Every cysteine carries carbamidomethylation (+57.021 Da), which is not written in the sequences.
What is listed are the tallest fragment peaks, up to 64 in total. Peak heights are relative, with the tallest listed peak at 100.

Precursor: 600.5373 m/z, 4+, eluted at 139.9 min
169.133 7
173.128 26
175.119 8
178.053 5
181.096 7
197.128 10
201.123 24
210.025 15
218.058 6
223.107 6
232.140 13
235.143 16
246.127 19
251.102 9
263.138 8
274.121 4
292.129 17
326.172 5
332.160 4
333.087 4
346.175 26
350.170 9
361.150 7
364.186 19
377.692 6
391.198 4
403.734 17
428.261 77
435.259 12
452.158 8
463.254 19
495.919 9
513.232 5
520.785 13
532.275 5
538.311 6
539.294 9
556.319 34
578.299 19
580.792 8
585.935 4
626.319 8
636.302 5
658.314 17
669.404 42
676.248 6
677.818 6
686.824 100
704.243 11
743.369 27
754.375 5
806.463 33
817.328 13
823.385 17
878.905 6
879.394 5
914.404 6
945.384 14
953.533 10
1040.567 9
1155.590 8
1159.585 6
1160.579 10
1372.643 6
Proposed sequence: LSYVYQCIGCDSFHLQPVGR - high
Modifications: only the fixed ones
Formula: C106H159N29O31S2
Calculated mass: 2398.1198 Da
Precursor mass error: +0.1 ppm
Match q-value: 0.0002
Neutral mass: 2398.120 Da
Order not shown by the fragments: L1-S2, P17-V18
Fragment ions: y1 (175.119); y2 (232.140); y4 (428.261); y5 (556.319); y6 (669.404); y7 (806.463); y7(2+) (403.734); y8 (953.533); y9 (1040.567); y9(2+) (520.785); y10 (1155.590); y10(2+) (578.299); y11(2+) (658.314); y12 (1372.643); y12(2+) (686.824); y13(2+) (743.369); y13(3+) (495.919); y14(2+) (823.385); b2 (201.123); b3 (364.186); b4 (463.254); b5 (626.319); b6 (754.375); b7 (914.404); y5-17 (539.294); y12-18(2+) (677.818); y15-17(2+) (878.905); b3-18 (346.175); a2 (173.128); a4 (435.259); internal-PV-28 (169.133); internal-PV (197.128); internal-GC (218.058); internal-SY-28 (223.107); internal-YV-28 (235.143); internal-CI-28 (246.127); internal-SY (251.102); internal-YV (263.138); internal-CI (274.121); internal-YQ (292.129); internal-SYV-18 (332.160); internal-GCD (333.087); internal-SYV (350.170); internal-VYQ (391.198); internal-YQC (452.158); internal-SYVY (513.232)

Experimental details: Protein digestion was performed with trypsin. Which instrument? Q Exactive.